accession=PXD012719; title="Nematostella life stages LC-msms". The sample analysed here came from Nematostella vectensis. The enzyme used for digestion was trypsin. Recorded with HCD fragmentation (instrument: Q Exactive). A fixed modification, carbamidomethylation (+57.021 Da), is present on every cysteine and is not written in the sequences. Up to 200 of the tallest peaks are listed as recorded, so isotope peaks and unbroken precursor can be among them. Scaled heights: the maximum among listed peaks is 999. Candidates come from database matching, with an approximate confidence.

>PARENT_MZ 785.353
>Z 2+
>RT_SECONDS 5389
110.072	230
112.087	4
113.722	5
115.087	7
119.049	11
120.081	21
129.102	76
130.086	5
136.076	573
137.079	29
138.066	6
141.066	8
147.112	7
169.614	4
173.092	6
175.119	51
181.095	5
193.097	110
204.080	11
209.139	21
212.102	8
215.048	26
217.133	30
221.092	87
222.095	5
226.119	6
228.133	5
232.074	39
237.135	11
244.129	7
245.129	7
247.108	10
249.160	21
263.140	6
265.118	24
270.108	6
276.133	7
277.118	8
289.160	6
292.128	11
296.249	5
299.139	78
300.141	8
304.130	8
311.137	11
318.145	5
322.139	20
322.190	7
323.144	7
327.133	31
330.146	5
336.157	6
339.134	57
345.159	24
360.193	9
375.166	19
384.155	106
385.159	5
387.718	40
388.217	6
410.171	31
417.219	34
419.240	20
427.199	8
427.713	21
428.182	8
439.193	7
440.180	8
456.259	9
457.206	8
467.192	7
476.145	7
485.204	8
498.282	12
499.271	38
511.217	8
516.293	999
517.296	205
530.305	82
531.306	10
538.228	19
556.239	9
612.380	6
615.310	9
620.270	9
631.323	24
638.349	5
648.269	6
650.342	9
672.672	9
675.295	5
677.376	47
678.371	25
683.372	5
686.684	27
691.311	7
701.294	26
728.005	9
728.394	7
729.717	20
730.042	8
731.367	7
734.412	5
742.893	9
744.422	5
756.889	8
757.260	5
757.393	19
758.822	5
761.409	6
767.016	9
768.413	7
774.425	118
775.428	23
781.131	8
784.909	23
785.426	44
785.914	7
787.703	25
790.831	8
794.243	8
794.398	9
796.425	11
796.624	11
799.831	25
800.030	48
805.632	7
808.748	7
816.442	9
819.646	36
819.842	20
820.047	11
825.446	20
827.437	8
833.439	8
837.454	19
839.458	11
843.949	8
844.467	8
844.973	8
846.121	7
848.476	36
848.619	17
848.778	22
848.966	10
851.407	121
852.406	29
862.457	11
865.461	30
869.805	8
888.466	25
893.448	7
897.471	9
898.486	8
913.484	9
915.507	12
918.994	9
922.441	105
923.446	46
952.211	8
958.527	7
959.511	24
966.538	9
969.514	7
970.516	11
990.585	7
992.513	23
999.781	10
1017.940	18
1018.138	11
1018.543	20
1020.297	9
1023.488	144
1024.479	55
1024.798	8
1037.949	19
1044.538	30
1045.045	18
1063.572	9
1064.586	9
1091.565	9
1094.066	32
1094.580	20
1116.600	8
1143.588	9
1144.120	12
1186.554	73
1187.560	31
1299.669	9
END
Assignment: GYYYTAGYDPPFR
Probability: 0.99
Intensity explained: 56% | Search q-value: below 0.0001 | Measured neutral mass: 1568.691 Da | Order not shown by the fragments: G1-Y2, G7-Y8
Assigned peaks: y1 (175.12); y2 (322.19); y3 (419.24); y4 (516.29); y5 (631.32); y7 (851.41); y8 (922.44); y9 (1023.49); y10 (1186.55); b2 (221.09); b3 (384.16); b5 (648.27); y4-H2O (498.28); y4-NH3 (499.27); b6-H2O (701.29); a2 (193.10); a5 (620.27); internal TA (173.09); internal PF-CO (217.13); internal PF (245.13); internal YT-H2O (247.11); internal YT (265.12); internal AGY (292.13); internal YY-CO (299.14); internal YTA-H2O (318.15); internal YY (327.13); internal YTA (336.16); internal YYT-H2O (410.17); internal YYT (428.18); internal DPPF (457.21); immonium R-NH3 (112.09); immonium F (120.08); immonium Y (136.08); immonium Y M+1 (137.08); b2 M+1 (222.10); internal YY-CO M+1 (300.14); b3 M+1 (385.16); y4 M+1 (517.30); y7 M+1 (852.41); y8 M+1 (923.45); y10 M+1 (1187.56)